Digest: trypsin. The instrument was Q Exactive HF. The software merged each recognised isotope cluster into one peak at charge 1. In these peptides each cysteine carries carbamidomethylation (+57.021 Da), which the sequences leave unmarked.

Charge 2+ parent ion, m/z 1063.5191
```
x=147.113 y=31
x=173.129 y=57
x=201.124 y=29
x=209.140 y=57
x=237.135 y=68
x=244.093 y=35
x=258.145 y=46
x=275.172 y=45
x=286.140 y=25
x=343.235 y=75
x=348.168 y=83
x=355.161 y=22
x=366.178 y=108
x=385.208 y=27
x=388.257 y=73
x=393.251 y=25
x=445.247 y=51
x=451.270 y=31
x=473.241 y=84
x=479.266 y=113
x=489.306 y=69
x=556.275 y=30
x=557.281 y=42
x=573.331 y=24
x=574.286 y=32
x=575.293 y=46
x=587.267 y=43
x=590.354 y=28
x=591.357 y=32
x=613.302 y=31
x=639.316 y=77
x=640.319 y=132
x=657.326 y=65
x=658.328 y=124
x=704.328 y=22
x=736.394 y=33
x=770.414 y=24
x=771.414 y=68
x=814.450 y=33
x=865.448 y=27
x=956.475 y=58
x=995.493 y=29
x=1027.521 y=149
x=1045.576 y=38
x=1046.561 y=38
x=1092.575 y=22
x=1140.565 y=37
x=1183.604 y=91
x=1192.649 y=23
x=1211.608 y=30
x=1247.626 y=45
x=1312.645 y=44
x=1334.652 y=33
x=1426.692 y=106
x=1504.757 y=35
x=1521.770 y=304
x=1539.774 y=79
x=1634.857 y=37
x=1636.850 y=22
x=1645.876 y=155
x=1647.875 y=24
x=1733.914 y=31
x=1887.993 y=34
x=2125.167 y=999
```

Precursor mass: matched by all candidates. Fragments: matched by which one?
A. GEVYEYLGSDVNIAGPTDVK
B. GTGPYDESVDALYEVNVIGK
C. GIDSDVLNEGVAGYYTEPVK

It's C: GIDSDVLNEGVAGYYTEPVK.

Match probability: 99%
Interpreted peaks: {"147.113": "y(1)", "343.235": "y(3)", "573.331": "y(5)", "736.394": "y(6)", "956.475": "y(8)", "1027.521": "y(9)", "1183.604": "y(11)", "1312.645": "y(12)", "1426.692": "y(13)", "1539.774": "y(14)", "286.140": "b(3)", "587.267": "b(6)", "1521.770": "y(14)-H2O", "355.161": "b(4)-H2O", "258.145": "a(3)"}